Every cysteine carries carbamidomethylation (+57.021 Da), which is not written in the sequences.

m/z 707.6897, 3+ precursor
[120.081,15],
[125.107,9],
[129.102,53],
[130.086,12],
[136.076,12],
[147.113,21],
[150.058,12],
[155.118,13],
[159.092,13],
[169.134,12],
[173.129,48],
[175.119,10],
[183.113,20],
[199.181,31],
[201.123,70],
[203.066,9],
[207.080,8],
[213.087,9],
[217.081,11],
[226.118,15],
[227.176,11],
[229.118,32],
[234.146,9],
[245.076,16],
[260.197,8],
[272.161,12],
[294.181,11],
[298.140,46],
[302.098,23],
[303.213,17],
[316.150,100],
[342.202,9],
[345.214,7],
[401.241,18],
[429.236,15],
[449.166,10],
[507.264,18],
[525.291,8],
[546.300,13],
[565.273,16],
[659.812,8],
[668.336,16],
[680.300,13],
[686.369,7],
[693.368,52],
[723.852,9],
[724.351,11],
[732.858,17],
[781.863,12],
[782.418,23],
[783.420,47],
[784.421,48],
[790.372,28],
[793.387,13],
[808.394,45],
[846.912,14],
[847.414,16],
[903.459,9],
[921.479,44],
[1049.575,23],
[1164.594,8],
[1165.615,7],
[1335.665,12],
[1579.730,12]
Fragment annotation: 316.15 = b3, 201.12 = b2, 129.10 = y1-H2O, 693.37 = y5, 173.13 = a2, 298.14 = b3-H2O, 808.39 = y6, 921.48 = y7, 229.12 = int. DL, 199.18 = int. LI-CO, 790.37 = y13^2, 302.10 = int. DEG, 1049.58 = y8, 147.11 = y1, 183.11 = b2-H2O, 401.24 = a4, 732.86 = y12^2, 303.21 = y2, 847.41 = y14^2 iso1, 668.34 = y11^2, 245.08 = int. DE, 120.08 = Imm-F, 429.24 = b4, 846.91 = y14^2, 546.30 = y4, 781.86 = y13-NH3^2, 1335.67 = y11, 130.09 = y1-NH3, 1579.73 = y13, 724.35 = y12-NH3^2, 217.08 = int. DE-CO, 227.18 = int. LI, 723.85 = y12-H2O^2, 203.07 = int. SD, 342.20 = int. DLI, 903.46 = y15^2, 1164.59 = y9, 525.29 = y8^2
Leading candidate: LSDLIDEGNDKLDFNERK
Chance of being right: 99%
Molecular formula: C90H145N25O34
Error: +4.1 ppm
Matched intensity: 71%
Backbone bonds with an ion: 14 of 17
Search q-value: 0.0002
Protein: Oligopeptide/dipeptide ABC transporter, peptide-binding protein (TDE_1273, Q73N82)
Protein positions: 461-478
Taxon: Treponema denticola
Order taken from the database: L1-S2, G8-N9, N15-E16

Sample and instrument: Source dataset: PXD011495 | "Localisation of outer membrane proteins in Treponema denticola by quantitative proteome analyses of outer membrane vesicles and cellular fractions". Taxon: Treponema denticola ATCC 35405. The sample: strain: ATCC 35405. Proteolysis was carried out with trypsin. Data acquired on Q Exactive.